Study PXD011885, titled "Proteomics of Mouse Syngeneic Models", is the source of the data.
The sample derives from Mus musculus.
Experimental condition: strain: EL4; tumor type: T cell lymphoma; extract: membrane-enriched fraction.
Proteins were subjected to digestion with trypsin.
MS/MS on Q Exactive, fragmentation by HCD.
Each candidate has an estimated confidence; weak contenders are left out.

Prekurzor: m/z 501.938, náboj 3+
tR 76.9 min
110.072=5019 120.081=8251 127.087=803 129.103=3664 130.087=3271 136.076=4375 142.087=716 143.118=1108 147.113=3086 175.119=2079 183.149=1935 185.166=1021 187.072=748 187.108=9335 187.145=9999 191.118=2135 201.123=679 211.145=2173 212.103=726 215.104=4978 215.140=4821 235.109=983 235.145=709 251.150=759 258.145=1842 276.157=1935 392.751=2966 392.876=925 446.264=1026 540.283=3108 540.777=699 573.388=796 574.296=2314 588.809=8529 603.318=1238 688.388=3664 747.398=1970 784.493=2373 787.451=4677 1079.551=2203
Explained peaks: y1 = 147.113, y2 = 276.157, y5 = 603.318, y9 = 1079.551, y9 2+ = 540.283, y10 2+ = 588.809, y10 3+ = 392.876, b2 = 215.104, y1-H2O = 129.103, y1-NH3 = 130.087, y2-H2O = 258.145, a2 = 187.108, int. PPLEH = 574.296, imm H = 110.072
Putative peptide: DVIPPLEHPMVEK
Estimated confidence: 0.99
Other possibilities: n/a
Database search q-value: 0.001
Order not fixed by the main ion series: D1-V2, P5-H8, P9-V11